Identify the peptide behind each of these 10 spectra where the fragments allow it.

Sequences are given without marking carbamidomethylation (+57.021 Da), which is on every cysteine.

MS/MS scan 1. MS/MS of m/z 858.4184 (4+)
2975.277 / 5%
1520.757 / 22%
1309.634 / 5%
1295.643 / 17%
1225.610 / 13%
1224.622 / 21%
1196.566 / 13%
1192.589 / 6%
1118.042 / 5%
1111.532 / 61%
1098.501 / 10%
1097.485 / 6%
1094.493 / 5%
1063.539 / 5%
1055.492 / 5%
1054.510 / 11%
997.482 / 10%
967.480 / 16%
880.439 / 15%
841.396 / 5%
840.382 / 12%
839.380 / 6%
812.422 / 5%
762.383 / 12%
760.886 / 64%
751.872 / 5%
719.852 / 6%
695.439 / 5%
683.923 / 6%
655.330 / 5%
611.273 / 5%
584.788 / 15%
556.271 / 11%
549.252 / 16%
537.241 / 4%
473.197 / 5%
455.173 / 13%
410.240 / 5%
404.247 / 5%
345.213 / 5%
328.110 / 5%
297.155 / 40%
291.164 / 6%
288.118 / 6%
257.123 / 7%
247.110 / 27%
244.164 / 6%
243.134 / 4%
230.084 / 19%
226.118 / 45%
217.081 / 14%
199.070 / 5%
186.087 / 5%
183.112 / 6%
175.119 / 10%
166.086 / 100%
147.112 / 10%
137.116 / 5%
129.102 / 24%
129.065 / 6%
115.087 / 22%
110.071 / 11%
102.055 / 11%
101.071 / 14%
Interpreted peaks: 101.07 (immonium Q); 102.06 (immonium E); 110.07 (immonium H); 129.07 (internal AG); 129.10 (y1-H2O); 147.11 (y1); 183.11 (b2-CH4SO); 186.09 (internal GQ); 199.07 (internal ES-H2O); 217.08 (internal ES); 226.12 (internal QP); 243.13 (internal LE); 247.11 (b2); 257.12 (internal AGQ); 288.12 (internal SEA); 297.16 (internal PQA); 410.24 (internal PQAL); 549.25 (b10(2+)); 556.27 (y11(2+)); 655.33 (b12(2+)); 719.85 (b13(2+)); 751.87 (y15-H2O(2+)); 760.89 (y15(2+)); 880.44 (y8); 967.48 (y9); 1054.51 (y10); 1094.49 (y11-NH3); 1097.49 (b10); 1111.53 (y11); 1118.04 (y22(2+)); 1196.57 (b11); 1224.62 (y12); 1295.64 (y13); 1309.63 (b12); 1520.76 (y15)
Top hit: VM[Oxidation]SNLVEHNGVLESEAGQPQALGSSGTCSSLKK [highly likely]
Bonds covered: 13 of 32; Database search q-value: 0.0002; Protein: Ribosomal RNA processing protein 1 homolog B (RRP1B, Q14684); Taxon: Homo sapiens

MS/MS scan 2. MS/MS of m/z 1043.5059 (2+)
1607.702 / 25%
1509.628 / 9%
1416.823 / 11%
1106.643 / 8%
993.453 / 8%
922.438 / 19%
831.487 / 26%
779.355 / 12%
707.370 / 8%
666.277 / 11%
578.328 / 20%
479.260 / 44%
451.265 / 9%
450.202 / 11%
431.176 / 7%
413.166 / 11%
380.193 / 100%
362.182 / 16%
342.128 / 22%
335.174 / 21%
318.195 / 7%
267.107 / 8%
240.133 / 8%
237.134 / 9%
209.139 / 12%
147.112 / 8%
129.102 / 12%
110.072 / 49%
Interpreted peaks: 110.07 (immonium H); 129.10 (y1-H2O); 147.11 (y1); 209.14 (internal HV-CO); 237.13 (internal HV); 267.11 (internal EH); 335.17 (y3); 362.18 (b3-H2O); 380.19 (b3); 450.20 (y4); 451.27 (a4); 479.26 (b4); 578.33 (b5); 666.28 (y6); 707.37 (b6); 779.36 (y7); 922.44 (y16(2+)); 993.45 (y9)
Top hit: LEHVVEEEKVDISEDGMK [almost certain]
Bonds covered: 11 of 17; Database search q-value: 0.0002; Protein: Replication factor C subunit 5 (RFC5, P40937); Taxon: Homo sapiens

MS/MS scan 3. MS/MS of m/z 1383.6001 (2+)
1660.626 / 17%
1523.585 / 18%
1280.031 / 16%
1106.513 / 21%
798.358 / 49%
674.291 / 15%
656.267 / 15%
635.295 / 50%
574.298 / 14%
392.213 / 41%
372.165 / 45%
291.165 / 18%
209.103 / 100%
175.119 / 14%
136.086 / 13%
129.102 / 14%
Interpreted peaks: 129.10 (y1-H2O); 209.10 (b2); 291.17 (y3); 372.17 (b3); 392.21 (y4); 635.30 (y7); 656.27 (b7-H2O); 674.29 (b7); 798.36 (y8); 1106.51 (b11); 1523.59 (y13)
Top hit: AHYGSSAYGLVHCCYEIYGGETSGK [highly likely]
Bonds covered: 9 of 24; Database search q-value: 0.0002; Protein: DNA-directed RNA polymerase I subunit RPA1 (POLR1A, O95602); Taxon: Homo sapiens

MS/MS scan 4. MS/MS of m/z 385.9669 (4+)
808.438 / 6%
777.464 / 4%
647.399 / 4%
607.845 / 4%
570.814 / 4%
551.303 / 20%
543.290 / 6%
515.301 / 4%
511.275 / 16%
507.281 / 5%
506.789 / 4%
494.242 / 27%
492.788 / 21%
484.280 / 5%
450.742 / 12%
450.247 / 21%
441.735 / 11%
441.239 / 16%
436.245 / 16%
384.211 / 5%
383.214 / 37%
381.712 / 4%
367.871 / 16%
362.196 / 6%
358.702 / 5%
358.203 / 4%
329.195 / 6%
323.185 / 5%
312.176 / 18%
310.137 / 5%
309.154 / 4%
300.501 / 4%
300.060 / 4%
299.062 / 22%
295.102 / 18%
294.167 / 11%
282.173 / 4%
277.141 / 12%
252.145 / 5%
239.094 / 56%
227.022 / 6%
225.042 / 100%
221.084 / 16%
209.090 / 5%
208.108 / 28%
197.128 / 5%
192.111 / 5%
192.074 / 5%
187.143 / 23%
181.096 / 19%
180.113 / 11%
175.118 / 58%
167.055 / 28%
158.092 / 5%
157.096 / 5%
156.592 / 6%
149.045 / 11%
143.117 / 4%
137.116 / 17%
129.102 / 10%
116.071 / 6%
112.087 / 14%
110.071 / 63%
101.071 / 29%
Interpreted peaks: 101.07 (a1); 110.07 (immonium H); 112.09 (immonium R-NH3); 156.59 (y2(2+)); 158.09 (y1-NH3); 175.12 (y1); 192.11 (y3(2+)); 208.11 (b2-H2O); 209.09 (b2-NH3); 294.17 (y2-H2O); 309.15 (b3-H2O); 310.14 (b3-NH3); 312.18 (y2); 358.20 (b6-H2O(2+)); 367.87 (y9(3+)); 381.71 (parent-NH3(4+)); 383.21 (y3); 450.25 (b8-H2O(2+)); 494.24 (y4-NH3); 506.79 (b9-H2O(2+)); 507.28 (b9-NH3(2+)); 511.28 (y4); 551.30 (y9(2+)); 570.81 (b10-H2O(2+)); 607.85 (y10(2+)); 808.44 (y7)
Top hit: QPTLHRPSIQAHR [almost certain]
Bonds covered: 7 of 12; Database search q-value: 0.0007; Protein: DNA-directed RNA polymerase I subunit RPA1 (POLR1A, O95602); Taxon: Homo sapiens

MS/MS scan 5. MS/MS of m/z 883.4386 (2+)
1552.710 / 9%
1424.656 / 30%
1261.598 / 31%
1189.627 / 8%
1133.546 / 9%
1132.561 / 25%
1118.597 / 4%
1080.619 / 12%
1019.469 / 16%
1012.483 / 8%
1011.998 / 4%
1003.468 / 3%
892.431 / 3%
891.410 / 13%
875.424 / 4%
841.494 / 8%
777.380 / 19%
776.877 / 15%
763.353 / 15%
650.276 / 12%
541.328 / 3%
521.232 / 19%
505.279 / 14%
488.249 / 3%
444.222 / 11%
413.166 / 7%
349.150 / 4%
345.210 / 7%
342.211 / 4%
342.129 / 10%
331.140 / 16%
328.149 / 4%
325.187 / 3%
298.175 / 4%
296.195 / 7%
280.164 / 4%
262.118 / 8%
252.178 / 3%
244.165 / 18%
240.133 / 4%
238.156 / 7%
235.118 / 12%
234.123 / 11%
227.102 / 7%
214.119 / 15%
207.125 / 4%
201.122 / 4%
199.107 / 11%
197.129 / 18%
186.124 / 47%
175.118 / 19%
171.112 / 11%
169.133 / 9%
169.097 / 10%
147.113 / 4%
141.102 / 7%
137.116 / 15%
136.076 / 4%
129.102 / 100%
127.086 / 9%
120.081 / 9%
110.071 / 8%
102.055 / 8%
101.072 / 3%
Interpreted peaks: 101.07 (immonium Q); 102.06 (immonium E); 136.08 (immonium Y); 175.12 (y1); 186.12 (a2); 214.12 (b2); 325.19 (b3-NH3); 342.21 (b3); 488.25 (b4-NH3); 505.28 (b4); 521.23 (y5); 650.28 (y6); 763.35 (y7); 776.88 (y13(2+)); 777.38 (y13(2+) isotope); 891.41 (y8); 1019.47 (y9); 1132.56 (y10); 1261.60 (y11); 1424.66 (y12)
Top hit: NVKYELQQLEGSSDR [almost certain]
Bonds covered: 10 of 14; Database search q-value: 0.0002; Protein: DNA repair protein RAD50 (RAD50, Q92878); Taxon: Homo sapiens

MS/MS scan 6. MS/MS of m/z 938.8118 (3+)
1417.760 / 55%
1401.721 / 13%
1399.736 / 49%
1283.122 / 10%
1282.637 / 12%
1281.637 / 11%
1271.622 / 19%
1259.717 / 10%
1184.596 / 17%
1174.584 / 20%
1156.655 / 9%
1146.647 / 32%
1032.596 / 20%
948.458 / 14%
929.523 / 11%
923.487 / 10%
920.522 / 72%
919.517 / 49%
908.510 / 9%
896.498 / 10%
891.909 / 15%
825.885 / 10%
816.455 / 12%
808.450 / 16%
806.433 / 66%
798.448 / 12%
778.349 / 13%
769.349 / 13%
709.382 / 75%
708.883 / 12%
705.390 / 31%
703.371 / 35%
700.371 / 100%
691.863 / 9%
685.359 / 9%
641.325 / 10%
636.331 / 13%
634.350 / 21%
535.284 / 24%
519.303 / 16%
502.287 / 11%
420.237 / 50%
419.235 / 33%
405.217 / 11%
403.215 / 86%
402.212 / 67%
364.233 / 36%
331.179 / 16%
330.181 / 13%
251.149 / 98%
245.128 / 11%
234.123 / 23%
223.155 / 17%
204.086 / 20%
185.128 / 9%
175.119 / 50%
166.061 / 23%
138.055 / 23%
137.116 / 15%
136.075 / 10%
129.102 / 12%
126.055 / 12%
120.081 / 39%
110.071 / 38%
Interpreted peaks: 110.07 (immonium H); 136.08 (immonium Y); 175.12 (y1); 223.16 (a2); 251.15 (b2); 364.23 (b3); 535.28 (y5); 634.35 (y6); 705.39 (y7); 769.35 (b13-H2O(2+)); 778.35 (b13(2+)); 806.43 (y8); 825.89 (b14-H2O(2+)); 891.91 (b15(2+)); 919.52 (y9); 948.46 (b16(2+)); 1032.60 (y10); 1146.65 (y11); 1259.72 (y12); 1282.64 (y23(2+))
Top hit: LHLSYCNHVTDQSINLLTAVGTTTR [highly likely]
Bonds covered: 11 of 24; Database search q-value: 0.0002; Protein: Lysine-specific demethylase 2B (KDM2B, Q8NHM5); Taxon: Homo sapiens

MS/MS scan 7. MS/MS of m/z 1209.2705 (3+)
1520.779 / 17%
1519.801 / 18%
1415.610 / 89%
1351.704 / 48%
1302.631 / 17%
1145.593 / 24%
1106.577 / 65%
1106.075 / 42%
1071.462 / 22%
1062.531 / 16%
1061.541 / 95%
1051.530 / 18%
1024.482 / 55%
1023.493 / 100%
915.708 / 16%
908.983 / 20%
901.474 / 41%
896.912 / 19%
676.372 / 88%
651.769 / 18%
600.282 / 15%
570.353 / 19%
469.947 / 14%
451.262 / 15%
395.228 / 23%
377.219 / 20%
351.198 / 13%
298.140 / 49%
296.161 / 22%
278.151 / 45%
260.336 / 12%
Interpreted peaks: 296.16 (internal PPT); 298.14 (internal PEA); 395.23 (internal PPTV); 451.26 (internal PPQK); 651.77 (b12(2+)); 676.37 (y12(2+)); 896.91 (b17-NH3(2+)); 901.47 (y8); 908.98 (y17(2+)); 1071.46 (b10); 1106.08 (y21(2+)); 1106.58 (y21(2+) isotope); 1351.70 (y12); 1415.61 (b13); 1519.80 (y14)
Top hit: VSRGDQESPDACLPPTVPEAPAPPQKPLNSQSQK [about even]

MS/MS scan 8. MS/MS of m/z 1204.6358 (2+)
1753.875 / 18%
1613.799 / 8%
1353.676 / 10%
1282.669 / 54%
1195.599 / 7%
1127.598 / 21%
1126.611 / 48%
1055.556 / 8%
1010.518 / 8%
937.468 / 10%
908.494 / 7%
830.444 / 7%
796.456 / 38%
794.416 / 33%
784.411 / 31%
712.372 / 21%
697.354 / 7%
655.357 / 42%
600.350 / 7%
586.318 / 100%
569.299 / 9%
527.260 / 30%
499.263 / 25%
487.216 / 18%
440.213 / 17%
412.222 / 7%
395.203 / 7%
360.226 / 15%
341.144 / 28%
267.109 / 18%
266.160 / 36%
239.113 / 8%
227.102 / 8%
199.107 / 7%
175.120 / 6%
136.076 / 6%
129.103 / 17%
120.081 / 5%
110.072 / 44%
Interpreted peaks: 110.07 (immonium H); 120.08 (immonium F); 129.10 (y1-H2O); 136.08 (immonium Y); 199.11 (internal EP-CO); 227.10 (internal EP); 239.11 (internal EH-CO); 266.16 (internal HK); 267.11 (internal EH); 341.14 (internal PEN); 360.23 (y3); 395.20 (internal EHK); 440.21 (internal PENV); 487.22 (internal PPYE); 499.26 (a4); 527.26 (b4); 569.30 (y5-NH3); 586.32 (y5); 655.36 (b5); 697.35 (internal PPYEPL); 712.37 (b6); 796.46 (y7); 908.49 (b8); 1055.56 (b9); 1126.61 (b10); 1282.67 (y11)
Top hit: FLEHKGPVFAPPYEPLPENVK [highly likely]
Bonds covered: 9 of 20; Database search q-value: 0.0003; Protein: DNA topoisomerase 1 (TOP1, P11387); Taxon: Homo sapiens

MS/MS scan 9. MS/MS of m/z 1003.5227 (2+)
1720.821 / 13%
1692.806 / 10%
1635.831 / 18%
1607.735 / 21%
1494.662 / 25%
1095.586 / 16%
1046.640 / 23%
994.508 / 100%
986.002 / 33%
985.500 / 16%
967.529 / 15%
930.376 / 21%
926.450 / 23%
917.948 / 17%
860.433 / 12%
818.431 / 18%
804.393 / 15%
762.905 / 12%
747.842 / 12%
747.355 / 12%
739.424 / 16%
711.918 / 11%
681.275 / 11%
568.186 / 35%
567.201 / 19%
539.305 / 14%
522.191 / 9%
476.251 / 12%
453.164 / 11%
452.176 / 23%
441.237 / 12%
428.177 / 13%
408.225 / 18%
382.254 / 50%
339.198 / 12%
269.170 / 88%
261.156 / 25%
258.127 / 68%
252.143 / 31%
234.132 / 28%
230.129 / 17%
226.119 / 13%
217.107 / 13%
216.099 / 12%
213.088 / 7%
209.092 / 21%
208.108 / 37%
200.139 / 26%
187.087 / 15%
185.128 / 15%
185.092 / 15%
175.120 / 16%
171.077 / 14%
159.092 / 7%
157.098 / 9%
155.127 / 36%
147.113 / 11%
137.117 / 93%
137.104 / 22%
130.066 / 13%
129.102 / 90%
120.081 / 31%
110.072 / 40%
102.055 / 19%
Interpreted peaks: 102.06 (immonium E); 110.07 (immonium H); 159.09 (immonium W); 175.12 (y1); 230.13 (a2); 258.13 (b2); 428.18 (internal PSEN); 539.31 (y4); 739.42 (y6); 818.43 (y14(2+)); 967.53 (y8); 994.51 (parent-H2O(2+)); 1095.59 (y9); 1635.83 (y14)
Top hit: AWIPSENIQDITVNIHR [highly likely]
Bonds covered: 7 of 16; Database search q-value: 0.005; Protein: Zinc finger MYND domain-containing protein 11 (ZMYND11, Q15326); Taxon: Homo sapiens

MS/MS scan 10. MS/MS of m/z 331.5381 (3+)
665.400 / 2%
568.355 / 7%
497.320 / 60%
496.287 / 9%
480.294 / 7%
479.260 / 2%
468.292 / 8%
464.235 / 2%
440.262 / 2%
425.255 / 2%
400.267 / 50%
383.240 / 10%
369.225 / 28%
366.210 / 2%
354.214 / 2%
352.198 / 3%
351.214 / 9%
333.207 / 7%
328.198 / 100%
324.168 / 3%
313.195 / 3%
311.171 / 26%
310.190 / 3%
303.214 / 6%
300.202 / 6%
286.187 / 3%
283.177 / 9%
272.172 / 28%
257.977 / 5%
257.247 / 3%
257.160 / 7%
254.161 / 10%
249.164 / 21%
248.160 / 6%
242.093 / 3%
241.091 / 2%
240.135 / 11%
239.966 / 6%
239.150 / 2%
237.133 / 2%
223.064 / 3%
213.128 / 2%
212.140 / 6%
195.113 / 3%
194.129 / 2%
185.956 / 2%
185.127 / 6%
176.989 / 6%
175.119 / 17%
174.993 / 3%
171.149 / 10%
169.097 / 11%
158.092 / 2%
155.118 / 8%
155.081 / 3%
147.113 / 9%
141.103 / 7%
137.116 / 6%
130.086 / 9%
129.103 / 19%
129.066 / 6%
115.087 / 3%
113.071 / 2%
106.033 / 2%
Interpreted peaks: 129.07 (internal GA); 129.10 (y1-H2O); 130.09 (y1-NH3); 147.11 (y1); 169.10 (b2-NH3); 195.11 (internal PP); 213.13 (b5(2+)); 239.15 (b3-H2O); 240.14 (b3-NH3); 249.16 (y4(2+)); 254.16 (internal PR); 257.16 (b3); 286.19 (y2-NH3); 300.20 (a4); 303.21 (y2); 310.19 (b4-H2O); 311.17 (b4-NH3); 328.20 (b4); 333.21 (y6(2+)); 351.21 (internal PPR); 383.24 (y3-NH3); 400.27 (y3); 425.26 (b5); 468.29 (a6); 479.26 (b6-NH3); 480.29 (y4-NH3); 496.29 (b6); 497.32 (y4); 568.36 (y5); 665.40 (y6)
Top hit: KGAAPAPPRK [almost certain]
Bonds covered: 7 of 9; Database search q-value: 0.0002; Protein: Treacle protein (TCOF1, Q13428); Taxon: Homo sapiens

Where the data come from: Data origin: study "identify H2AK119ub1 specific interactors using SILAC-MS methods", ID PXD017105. In terms of species, the sample is from Homo sapiens. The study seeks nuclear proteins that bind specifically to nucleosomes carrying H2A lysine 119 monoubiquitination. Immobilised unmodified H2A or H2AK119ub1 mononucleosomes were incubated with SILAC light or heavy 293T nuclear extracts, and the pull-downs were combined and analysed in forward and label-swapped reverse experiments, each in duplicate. Conditions of this sample: strain: HEK293T; material: nuclear extract pull-down; extract: mononucleosome pull-down, in-gel digest; bait: H2AK119ub1 mononucleosome and unmodified H2A mononucleosome mixed. The proteins were cleaved with trypsin. Fragmentation was carried out by HCD, with Q Exactive as the instrument.